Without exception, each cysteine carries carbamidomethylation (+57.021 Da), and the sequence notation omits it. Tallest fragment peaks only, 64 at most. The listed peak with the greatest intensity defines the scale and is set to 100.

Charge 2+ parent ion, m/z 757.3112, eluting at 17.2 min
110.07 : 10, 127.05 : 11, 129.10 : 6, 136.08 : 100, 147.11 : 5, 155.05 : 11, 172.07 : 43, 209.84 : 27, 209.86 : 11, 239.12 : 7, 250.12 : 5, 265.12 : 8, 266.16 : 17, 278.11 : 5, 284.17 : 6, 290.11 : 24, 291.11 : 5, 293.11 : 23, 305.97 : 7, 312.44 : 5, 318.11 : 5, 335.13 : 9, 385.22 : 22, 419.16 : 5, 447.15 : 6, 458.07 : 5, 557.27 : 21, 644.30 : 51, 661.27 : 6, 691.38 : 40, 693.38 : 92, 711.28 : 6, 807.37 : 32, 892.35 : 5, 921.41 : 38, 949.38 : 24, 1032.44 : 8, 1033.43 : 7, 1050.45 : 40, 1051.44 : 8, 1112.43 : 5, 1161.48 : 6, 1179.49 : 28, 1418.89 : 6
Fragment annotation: 147.11 (y1+ +K) | 284.17 (y2+ +H) | 385.22 (y3+ +T) | 557.27 (y5+ +GD) | 644.30 (y6+ +S) | 807.37 (y7+ +Y) | 921.41 (y8+ +N) | 1050.45 (y9+ +E) | 1179.49 (y10+ +E) | 172.07 (b2+ +GN) | 335.13 (b3+ +Y) | 129.10 (y1-H2O+) | 266.16 (y2-H2O+) | 1032.44 (y9-H2O+) | 1033.43 (y9-NH3+) | 1161.48 (y10-H2O+) | 155.05 (b2-NH3+) | 318.11 (b3-NH3+) | 447.15 (b4-NH3+) | 239.12 (int(TH)) | 265.12 (int(YE-CO)) | 293.11 (int(YE)) | 110.07 (Imm-H) | 136.08 (Imm-Y)
Best candidate: GNYEENYSGDTHK
Confidence in the match: confident
Mass error: -2.6 ppm
Cleavages seen: 10 of 12
Protein: Maltose phosphorylase/glycosyl hydrolase/vacuolar acid trehalase (mapA, Q185X8)

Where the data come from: Species sampled: Clostridioides difficile 630. Sample conditions: strain: 630; material: spores; extract: total spore proteins, urea 8 M. Proteins were cut into peptides with trypsin. Precursors were fragmented using HCD; instrument: Q Exactive HF.